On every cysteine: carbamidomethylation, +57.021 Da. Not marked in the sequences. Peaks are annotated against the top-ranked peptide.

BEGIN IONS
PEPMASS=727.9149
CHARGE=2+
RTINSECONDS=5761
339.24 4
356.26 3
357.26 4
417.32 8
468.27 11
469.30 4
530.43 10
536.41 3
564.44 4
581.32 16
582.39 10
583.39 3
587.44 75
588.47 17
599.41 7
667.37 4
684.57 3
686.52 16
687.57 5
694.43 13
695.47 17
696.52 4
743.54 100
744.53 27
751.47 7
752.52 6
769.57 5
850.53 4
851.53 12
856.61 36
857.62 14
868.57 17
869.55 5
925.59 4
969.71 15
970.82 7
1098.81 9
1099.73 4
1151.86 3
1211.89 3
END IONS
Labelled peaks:
  417.32 y3
  530.43 y4
  587.44 y5
  686.52 y6
  743.54 y7
  856.61 y8
  969.71 y9
  1098.81 y10
  1211.89 y11
  357.26 b3
  599.41 b5
  769.57 b7
  868.57 b8
  925.59 b9
  1151.86 b11
  339.24 b3-H2O
  468.27 b4-H2O
  581.32 b5-H2O
  694.43 b6-H2O
  695.47 b6-NH3
  751.47 b7-H2O
  850.53 b8-H2O
  851.53 b8-NH3
  684.57 a6
  588.47 y5 iso1
  687.57 y6 iso1
  696.52 b6-NH3 iso1
  744.53 y7 iso1
  857.62 y8 iso1
  869.55 b8 iso1
  970.82 y9 iso1
  1099.73 y10 iso1
Sequences that fit:
* ENLELLGVGLIER 99%
Matched intensity: 93%
Bond coverage: 10 of 12
Organism: Mesomycoplasma hyopneumoniae
Residues whose order the peaks leave open: E1-N2, E12-R13

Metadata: Organisms in this study: Mesomycoplasma hyopneumoniae 232 and Mycoplasma feriruminatoris. Recorded for this sample: strain: 232; material: cells; medium: Hayflick medium without glucose with 0.5% sodium pyruvate; time: 48 h growth. The protein sample was treated with trypsin for digestion. Precursors were fragmented using CID; instrument: LTQ Orbitrap Velos. The fragment scans are low resolution (about ±0.5 m/z).